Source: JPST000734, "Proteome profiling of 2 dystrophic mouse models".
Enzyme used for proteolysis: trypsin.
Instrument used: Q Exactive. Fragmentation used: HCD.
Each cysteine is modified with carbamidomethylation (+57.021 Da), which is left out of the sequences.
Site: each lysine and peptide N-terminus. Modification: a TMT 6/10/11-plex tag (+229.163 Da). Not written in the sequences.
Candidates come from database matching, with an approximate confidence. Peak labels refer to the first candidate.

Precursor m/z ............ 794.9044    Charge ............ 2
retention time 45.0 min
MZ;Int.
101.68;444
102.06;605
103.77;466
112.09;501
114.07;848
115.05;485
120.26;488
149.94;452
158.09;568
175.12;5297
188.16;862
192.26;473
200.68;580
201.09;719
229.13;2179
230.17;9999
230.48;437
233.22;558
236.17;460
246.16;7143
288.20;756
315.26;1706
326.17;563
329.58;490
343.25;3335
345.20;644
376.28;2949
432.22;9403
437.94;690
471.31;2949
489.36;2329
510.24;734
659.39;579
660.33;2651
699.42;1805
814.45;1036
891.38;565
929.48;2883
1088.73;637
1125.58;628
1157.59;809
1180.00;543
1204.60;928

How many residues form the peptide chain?
The peptide has 12 residues.

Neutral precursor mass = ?
1587.794 Da, calculated as (m/z − 1.00728) × 2.

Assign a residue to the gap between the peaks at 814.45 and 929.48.
Difference 115.03, in line with aspartate (D) (residue mass 115.03).

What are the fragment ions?
imm(E) = 102.06, imm(R-NH3) = 112.09, y1-NH3+ = 158.09, y1+ = 175.12, int(EA) = 201.09, y2-NH3+ = 229.13, cleaved tag = 230.17, y2+ = 246.16, a1+ = 315.26, b1+ = 343.25, y4+ = 432.22, b2+ = 471.31, y6+ = 660.33, b4+ = 699.42, b5+ = 814.45, b6+ = 929.48, b8+ = 1157.59

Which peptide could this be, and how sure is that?
LQLDDDIDGEAR
Estimated confidence: 0.99

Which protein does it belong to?
Sorting nexin-30 (Snx30, Q8CE50), residues 78 to 89.

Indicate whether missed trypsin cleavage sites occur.
Missed cleavages: none.